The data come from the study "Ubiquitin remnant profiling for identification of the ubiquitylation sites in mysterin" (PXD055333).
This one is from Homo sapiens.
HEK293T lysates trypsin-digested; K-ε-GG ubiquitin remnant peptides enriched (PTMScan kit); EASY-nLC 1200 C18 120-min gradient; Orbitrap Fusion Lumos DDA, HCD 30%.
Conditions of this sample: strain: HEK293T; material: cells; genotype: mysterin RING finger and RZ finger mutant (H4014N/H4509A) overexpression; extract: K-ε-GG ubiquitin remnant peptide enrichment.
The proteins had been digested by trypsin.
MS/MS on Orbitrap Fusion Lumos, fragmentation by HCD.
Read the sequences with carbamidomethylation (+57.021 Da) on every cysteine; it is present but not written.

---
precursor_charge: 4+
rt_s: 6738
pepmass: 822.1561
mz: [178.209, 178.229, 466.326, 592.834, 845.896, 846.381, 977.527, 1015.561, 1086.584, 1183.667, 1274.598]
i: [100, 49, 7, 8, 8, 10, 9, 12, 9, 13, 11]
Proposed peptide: TISHFHYTTWPDFGVPESPASFLNFLFK (60%); else another sequence or form (40%)
Neutral mass: 3284.595 Da
Peak annotations: b14^2+ 845.90 | y8 1015.56 | y9 1086.58 | y10 1183.67 | b10 1274.60